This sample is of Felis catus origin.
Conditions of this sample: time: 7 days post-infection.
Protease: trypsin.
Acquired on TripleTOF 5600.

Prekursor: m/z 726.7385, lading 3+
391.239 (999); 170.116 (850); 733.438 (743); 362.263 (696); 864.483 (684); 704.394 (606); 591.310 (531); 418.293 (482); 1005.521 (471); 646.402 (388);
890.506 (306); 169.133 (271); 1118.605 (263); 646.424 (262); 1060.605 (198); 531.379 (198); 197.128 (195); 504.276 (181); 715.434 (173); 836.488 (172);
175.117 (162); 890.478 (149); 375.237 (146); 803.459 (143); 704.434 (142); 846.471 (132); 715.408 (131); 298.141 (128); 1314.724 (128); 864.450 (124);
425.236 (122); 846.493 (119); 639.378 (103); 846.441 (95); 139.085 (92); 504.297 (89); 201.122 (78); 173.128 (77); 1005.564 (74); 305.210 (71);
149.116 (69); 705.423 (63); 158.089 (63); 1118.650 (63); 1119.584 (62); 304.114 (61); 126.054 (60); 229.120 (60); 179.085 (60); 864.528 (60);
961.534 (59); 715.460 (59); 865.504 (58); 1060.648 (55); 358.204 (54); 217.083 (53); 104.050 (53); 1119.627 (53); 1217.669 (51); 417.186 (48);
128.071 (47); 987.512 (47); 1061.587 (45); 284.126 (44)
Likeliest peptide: [iTRAQ8plex]-LLDSMPVLDSVLSESLR
Reliability: 0.99
Molecular formula: C88[13C]7H164N23[15N]O31S | Mass error: +0.8 ppm | Matched intensity: 60% | Bond coverage: 15 of 16 | Protein match: Prostacyclin synthase (PTGIS, A0ABI7XVQ9)
Peak identities: 733.438 [b(4)], 864.483 [b(5)], 704.394 [y(6)], 591.310 [y(5)], 418.293 [b(1)], 1005.521 [y(9)], 646.402 [b(3)], 890.506 [y(8)], 169.133 [PV-CO internal], 1118.605 [y(10)], 1060.605 [b(7)], 531.379 [b(2)], 197.128 [PV internal], 504.276 [y(4)], 715.434 [b(4)-H2O], 836.488 [a(5)], 175.117 [y(1)], 375.237 [y(3)], 803.459 [y(7)], 846.471 [b(5)-H2O], 1314.724 [y(12)], 425.236 [PVLD internal], 201.122 [LS internal], 173.128 [LS-CO internal], 305.210 [whole tag], 158.089 [y(1)-NH3], 304.114 [SES internal], 229.120 [LD internal], 961.534 [b(6)], 358.204 [y(3)-NH3], 217.083 [SE internal], 104.050 [M immonium], 1217.669 [y(11)], 987.512 [y(9)-H2O]